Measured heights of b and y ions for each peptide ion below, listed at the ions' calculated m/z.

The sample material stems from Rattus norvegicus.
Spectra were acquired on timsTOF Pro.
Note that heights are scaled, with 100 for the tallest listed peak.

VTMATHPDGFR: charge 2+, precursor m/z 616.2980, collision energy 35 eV
332.164	13	b3
379.209	42	y3
403.201	5	b4
494.236	19	y4
504.249	14	b5
591.289	100	y5
641.308	14	b6
728.347	42	y6
738.360	10	b7
829.395	42	y7
853.387	4	b8
900.432	32	y8
910.409	7	b9
1031.473	27	y9
1057.477	6	b10
1132.520	13	y10

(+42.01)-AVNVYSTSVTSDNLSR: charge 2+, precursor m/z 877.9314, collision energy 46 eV
213.123	26	b2
262.151	17	y2
327.166	79	b3
375.235	26	y3
426.235	100	b4
489.278	21	y4
589.298	61	b5
604.305	18	y5
676.330	35	b6
691.337	41	y6
792.385	78	y7
891.453	43	y8
978.485	45	y9
1079.533	49	y10
1166.565	49	y11
1329.628	20	y12
1428.697	16	y13
1493.712	9	b14
1542.739	15	y14

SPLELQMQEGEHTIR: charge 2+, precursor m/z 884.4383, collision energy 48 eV
389.251	68	y3
427.219	82	b4
526.310	64	y4
540.303	100	b5
668.361	56	b6
712.374	69	y6
841.416	42	y7
969.475	52	y8
1100.515	45	y9
1341.658	75	y11

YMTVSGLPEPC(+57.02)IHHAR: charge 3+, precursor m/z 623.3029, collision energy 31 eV
295.111	24	b2
383.215	44	y3
396.159	18	b3
445.724	23	y7^2
495.227	11	b4
510.246	24	y8^2
520.274	23	y4
558.772	65	y9^2
582.259	13	b5
615.314	35	y10^2
639.281	6	b6
643.825	31	y11^2
687.341	100	y12^2
736.875	18	y13^2
787.399	32	y14^2
793.389	11	y6
852.919	38	y15^2
890.441	12	y7
1019.484	12	y8
1116.537	30	y9

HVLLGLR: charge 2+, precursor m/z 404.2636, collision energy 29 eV
237.135	36	b2
345.224	32	y3
350.219	15	b3
458.309	24	y4
571.393	49	y5
670.461	100	y6